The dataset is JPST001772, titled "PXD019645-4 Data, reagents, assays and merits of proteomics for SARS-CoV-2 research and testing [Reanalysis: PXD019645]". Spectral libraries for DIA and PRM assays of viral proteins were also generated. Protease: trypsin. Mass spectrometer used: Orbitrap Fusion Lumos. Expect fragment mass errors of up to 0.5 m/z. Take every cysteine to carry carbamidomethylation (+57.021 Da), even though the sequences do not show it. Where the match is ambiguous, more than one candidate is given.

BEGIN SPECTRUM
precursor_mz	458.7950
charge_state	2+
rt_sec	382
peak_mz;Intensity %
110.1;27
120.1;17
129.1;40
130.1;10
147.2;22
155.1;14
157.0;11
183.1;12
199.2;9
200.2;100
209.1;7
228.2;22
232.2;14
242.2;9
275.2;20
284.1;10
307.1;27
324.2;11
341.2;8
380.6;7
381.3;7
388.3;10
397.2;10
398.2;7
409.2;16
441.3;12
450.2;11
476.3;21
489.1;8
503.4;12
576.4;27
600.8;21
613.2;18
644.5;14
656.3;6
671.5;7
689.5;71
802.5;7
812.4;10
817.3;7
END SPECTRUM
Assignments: a2 (200.2); y6 (689.5); y1-H2O (129.1); y5 (576.4); b2 (228.2); y1 (147.2); y2 (275.2); b3-NH3 (324.2); y3 (388.3); b3 (341.2); y6-H2O (671.5); y7 (802.5)
Shortlist:
- NLLSTLKK, toss-up
- NLISTLKK, long shot